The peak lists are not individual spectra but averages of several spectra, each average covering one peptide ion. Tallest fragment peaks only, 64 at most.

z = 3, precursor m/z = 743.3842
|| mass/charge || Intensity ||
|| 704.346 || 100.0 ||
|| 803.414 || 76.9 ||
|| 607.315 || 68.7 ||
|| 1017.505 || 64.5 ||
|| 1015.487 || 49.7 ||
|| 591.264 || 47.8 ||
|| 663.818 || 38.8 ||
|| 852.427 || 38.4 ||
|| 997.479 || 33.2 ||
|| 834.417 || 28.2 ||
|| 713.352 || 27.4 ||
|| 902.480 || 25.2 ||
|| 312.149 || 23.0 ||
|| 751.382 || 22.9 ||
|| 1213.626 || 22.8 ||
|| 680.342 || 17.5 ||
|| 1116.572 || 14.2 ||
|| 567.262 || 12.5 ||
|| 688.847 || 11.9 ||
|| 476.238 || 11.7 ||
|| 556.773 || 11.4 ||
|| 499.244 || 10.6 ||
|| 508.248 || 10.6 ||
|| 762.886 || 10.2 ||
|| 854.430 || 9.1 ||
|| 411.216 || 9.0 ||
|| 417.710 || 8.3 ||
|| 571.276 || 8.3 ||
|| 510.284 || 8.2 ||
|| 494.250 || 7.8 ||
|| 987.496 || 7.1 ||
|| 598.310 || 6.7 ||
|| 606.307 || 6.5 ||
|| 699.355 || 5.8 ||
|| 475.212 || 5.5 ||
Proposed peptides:
- VC[+57.0215]HGILATYPVDVVLDDVSR | 99%
Calculated mass: 2227.1307 Da
Share of listed intensity explained: 96%
Residues whose order the peaks leave open: V1-I5, D17-R20
Peak assignments: 312.149 = int. PVD | 411.216 = int. PVDV | 417.710 = b8-H2O(2+) | 475.212 = int. YPVD | 476.238 = y4 | 499.244 = b9-H2O(2+) | 508.248 = b9(2+) | 510.284 = int. PVDVV | 556.773 = b10(2+) | 567.262 = b5 | 591.264 = y5 | 598.310 = y11-H2O(2+) | 606.307 = b11(2+) | 607.315 = y11(2+) | 663.818 = b12(2+) | 680.342 = b6 | 688.847 = y12(2+) | 704.346 = y6 | 713.352 = b13(2+) | 751.382 = b7 | 762.886 = b14(2+) | 803.414 = y7 | 834.417 = b8-H2O | 852.427 = b8 | 902.480 = y8 | 987.496 = a9 | 997.479 = b9-H2O | 1015.487 = b9 | 1017.505 = y9 | 1116.572 = y10 | 1213.626 = y11

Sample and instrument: The origin of the sample is Zea mays. Note that fragmentation was by CID.